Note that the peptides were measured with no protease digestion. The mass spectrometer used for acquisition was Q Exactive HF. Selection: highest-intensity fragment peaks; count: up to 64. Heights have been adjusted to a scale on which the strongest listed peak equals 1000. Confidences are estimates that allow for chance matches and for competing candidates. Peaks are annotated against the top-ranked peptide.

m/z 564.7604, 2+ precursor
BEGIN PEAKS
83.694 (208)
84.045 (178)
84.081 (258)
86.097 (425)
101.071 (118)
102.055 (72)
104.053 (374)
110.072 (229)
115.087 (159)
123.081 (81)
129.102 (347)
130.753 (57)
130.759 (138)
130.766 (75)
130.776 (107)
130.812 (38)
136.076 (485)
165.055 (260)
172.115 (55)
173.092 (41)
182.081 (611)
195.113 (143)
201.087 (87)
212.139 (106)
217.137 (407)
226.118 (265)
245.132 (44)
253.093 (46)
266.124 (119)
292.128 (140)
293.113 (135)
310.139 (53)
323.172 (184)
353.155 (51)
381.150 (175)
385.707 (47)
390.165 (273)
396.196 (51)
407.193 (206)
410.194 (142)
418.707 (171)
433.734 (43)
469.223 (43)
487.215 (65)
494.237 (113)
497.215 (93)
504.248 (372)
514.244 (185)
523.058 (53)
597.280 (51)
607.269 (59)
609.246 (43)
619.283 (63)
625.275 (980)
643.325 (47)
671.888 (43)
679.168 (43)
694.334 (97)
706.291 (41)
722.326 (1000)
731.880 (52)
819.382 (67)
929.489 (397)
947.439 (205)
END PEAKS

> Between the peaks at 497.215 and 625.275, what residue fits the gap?
Subtraction gives 128.060, which matches the residue mass of glutamine (Q) (128.059).

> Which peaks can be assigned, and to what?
{"y(1)": 182.081, "y(2)": 310.139, "y(3)": 407.193, "y(4)": 504.248, "b(2)": 245.132, "b(4)": 497.215, "b(5)": 625.275, "b(6)": 722.326, "b(7)": 819.382, "b(7)^2+": 410.194, "b(8)": 947.439, "y(2)-H2O": 292.128, "y(2)-NH3": 293.113, "y(3)-NH3": 390.165, "y(4)-NH3": 487.215, "b(5)-H2O": 607.269, "b(6)-NH3^2+": 353.155, "a(2)": 217.137, "a(4)": 469.223, "a(5)": 597.280, "a(6)": 694.334, "internal-PP": 195.113, "internal-QP": 226.118, "internal-DH": 253.093, "internal-HQ": 266.124, "internal-QPP": 323.172, "internal-DHQ": 381.150, "internal-LDHQ": 494.237, "imm Q-NH3": 84.045, "imm L/I": 86.097, "imm Q": 101.071, "imm M": 104.053, "imm H": 110.072, "imm Y": 136.076}

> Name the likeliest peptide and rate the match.
MLDHQPPQY
Reliability: confident
Alternative assignments: -